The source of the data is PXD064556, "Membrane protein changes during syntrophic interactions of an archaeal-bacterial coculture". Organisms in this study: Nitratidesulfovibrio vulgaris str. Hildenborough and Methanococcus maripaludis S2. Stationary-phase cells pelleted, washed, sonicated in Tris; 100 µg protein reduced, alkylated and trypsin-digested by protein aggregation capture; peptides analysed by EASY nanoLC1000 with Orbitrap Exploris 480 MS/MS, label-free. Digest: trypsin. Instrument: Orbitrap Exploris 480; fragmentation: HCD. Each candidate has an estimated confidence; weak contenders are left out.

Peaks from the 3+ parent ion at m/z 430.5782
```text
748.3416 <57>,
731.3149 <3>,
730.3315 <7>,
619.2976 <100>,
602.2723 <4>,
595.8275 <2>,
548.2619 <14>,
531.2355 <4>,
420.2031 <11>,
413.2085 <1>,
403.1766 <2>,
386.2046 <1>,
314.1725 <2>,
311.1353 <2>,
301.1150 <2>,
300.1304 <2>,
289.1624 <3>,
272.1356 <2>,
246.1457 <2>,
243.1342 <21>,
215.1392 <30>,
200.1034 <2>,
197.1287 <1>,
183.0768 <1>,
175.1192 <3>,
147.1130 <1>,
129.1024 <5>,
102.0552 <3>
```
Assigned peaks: 147.1130 y1; 595.8275 y10²⁺; 129.1024 y1-H2O; 102.0552 immonium E
ID: VKKMEEEGVIK 60%
Probable co-eluting peptide: IEAQMNR, 2+, precursor 431.22. Ions: 175.1192 y1; 243.1342 b2; 289.1624 y2; 314.1725 b3; 420.2031 y3; 548.2619 y4; 619.2976 y5; 748.3416 y6